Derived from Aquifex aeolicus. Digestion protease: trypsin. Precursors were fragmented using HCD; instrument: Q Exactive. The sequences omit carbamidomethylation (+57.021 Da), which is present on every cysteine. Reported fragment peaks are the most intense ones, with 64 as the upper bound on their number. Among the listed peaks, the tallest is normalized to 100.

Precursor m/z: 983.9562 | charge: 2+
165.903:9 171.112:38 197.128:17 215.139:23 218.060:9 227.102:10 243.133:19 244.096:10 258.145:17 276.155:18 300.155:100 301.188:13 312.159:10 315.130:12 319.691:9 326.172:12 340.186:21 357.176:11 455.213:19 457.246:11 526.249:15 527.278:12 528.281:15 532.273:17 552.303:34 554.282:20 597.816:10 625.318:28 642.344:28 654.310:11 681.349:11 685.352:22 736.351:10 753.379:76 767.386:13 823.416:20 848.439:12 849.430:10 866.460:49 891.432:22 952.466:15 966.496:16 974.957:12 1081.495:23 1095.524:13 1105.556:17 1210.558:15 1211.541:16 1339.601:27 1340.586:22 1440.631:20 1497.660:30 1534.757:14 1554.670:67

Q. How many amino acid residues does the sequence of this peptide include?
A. Residue count: 18.

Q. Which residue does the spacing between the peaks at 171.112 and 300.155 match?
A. The distance between the peaks is 129.043, which fits the residue mass of glutamate (E), 129.043.

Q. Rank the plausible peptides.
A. IGEIGGTEEEEAAEYIEK
Reliability: 0.99
Alternative assignments: -

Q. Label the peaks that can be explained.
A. 171.11 is b2, 215.14 is internal-EI-CO, 243.13 is internal-EI, 258.15 is y2-H2O, 276.16 is y2, 300.16 is b3, 357.18 is internal-GEIG, 527.28 is b6, 552.30 is y4, 681.35 is y5, 823.42 is y7, 952.47 is y8, 974.96 is p-H2O²⁺, 1081.50 is y9, 1210.56 is y10, 1339.60 is y11, 1440.63 is y12, 1497.66 is y13, 1554.67 is y14

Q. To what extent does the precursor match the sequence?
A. Theoretical m/z 983.9600; mass error -3.9 ppm.

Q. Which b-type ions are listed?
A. b2, b3 and b6.